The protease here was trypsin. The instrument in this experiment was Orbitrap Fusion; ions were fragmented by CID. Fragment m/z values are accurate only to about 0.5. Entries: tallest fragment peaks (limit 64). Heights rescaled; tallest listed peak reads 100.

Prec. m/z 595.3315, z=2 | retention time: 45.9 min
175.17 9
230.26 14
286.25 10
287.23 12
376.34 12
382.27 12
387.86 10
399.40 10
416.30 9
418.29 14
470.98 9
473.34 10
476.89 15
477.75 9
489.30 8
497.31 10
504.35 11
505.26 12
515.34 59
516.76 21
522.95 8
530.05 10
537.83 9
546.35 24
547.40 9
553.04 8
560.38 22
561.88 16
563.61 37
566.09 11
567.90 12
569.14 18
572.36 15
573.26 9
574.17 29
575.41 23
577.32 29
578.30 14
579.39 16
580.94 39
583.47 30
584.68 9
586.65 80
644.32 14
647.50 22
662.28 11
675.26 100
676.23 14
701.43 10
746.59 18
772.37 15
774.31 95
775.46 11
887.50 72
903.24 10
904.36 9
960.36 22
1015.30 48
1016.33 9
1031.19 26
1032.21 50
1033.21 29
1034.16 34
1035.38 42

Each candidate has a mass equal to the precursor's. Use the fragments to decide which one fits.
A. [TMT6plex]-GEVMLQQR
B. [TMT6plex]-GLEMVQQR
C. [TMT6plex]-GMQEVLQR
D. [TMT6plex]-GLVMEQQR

C ([TMT6plex]-GMQEVLQR).

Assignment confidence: very high
Marked peaks: 175.17 is y(1), 287.23 is b(1), 416.30 is y(3), 418.29 is b(2), 515.34 is y(4), 546.35 is b(3), 547.40 is b(3) 13C, 586.65 is prec-H2O^2, 644.32 is y(5), 675.26 is b(4), 676.23 is b(4) 13C, 772.37 is y(6), 774.31 is b(5), 775.46 is b(5) 13C, 887.50 is b(6), 1015.30 is b(7), 1016.33 is b(7) 13C